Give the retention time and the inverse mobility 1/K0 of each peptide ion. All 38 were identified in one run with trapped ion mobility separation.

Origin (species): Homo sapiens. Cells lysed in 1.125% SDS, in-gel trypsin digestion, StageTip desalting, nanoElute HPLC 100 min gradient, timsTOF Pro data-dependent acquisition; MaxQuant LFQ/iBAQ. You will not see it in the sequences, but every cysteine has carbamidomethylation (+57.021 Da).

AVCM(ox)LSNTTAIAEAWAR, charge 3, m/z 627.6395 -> 1/K0 0.910, RT 70.1 min
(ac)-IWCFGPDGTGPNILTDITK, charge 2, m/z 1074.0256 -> 1/K0 1.187, RT 94.5 min
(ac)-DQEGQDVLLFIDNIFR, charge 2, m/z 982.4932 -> 1/K0 1.149, RT 95.4 min
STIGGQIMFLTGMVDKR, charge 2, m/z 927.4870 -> 1/K0 1.216, RT 81.5 min
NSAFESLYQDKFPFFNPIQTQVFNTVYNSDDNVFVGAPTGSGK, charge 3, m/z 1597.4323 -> 1/K0 1.288, RT 93.1 min
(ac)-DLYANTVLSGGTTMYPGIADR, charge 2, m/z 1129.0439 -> 1/K0 1.230, RT 83.9 min
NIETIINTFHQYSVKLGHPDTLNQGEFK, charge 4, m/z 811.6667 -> 1/K0 0.974, RT 83.9 min
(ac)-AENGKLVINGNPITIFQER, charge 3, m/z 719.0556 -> 1/K0 0.902, RT 74.2 min
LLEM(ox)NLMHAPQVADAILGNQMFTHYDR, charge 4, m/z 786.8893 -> 1/K0 1.035, RT 84.7 min
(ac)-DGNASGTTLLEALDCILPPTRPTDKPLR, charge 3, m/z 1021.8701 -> 1/K0 1.093, RT 89.1 min
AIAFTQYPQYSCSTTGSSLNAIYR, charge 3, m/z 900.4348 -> 1/K0 1.110, RT 73.1 min
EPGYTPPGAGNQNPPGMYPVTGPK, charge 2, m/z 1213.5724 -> 1/K0 1.251, RT 54.9 min
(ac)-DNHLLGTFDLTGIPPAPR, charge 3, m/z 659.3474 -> 1/K0 0.924, RT 83.4 min
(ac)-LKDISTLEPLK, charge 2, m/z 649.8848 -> 1/K0 0.950, RT 60.9 min
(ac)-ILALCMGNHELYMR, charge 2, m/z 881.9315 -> 1/K0 1.152, RT 83.1 min
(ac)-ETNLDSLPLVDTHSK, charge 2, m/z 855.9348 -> 1/K0 1.083, RT 67.0 min
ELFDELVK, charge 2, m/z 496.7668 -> 1/K0 0.829, RT 65.9 min
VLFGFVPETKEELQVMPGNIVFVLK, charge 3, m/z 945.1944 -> 1/K0 1.049, RT 91.3 min
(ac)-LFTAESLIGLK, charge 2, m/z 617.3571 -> 1/K0 0.922, RT 89.4 min
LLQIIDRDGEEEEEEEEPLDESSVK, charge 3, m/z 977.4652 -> 1/K0 0.974, RT 63.6 min
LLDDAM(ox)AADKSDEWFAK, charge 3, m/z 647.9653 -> 1/K0 0.824, RT 66.1 min
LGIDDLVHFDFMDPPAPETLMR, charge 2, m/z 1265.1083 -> 1/K0 1.321, RT 92.5 min
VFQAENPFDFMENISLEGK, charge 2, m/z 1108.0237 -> 1/K0 1.229, RT 90.5 min
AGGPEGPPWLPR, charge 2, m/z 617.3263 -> 1/K0 0.874, RT 58.0 min
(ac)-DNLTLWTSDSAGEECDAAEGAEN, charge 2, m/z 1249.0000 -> 1/K0 1.275, RT 81.9 min
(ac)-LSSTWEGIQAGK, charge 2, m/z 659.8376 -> 1/K0 0.949, RT 55.5 min
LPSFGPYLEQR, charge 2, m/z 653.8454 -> 1/K0 0.941, RT 66.7 min
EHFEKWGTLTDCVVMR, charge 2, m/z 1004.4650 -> 1/K0 1.125, RT 76.6 min
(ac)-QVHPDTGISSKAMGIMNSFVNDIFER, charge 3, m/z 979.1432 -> 1/K0 1.028, RT 95.1 min
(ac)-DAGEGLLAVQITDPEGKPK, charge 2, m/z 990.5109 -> 1/K0 1.291, RT 68.6 min
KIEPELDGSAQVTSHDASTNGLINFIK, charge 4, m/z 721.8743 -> 1/K0 0.964, RT 69.8 min
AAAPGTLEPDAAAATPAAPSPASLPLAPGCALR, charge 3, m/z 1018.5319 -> 1/K0 1.025, RT 78.1 min
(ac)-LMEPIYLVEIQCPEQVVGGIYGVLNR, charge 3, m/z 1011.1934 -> 1/K0 1.052, RT 95.3 min
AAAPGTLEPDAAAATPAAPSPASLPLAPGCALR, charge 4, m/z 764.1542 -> 1/K0 1.101, RT 78.1 min
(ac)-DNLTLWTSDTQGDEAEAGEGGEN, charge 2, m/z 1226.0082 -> 1/K0 1.216, RT 80.9 min
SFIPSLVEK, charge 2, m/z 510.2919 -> 1/K0 0.833, RT 60.1 min
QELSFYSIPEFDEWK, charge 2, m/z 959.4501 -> 1/K0 1.137, RT 86.9 min
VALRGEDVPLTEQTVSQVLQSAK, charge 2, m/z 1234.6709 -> 1/K0 1.318, RT 76.3 min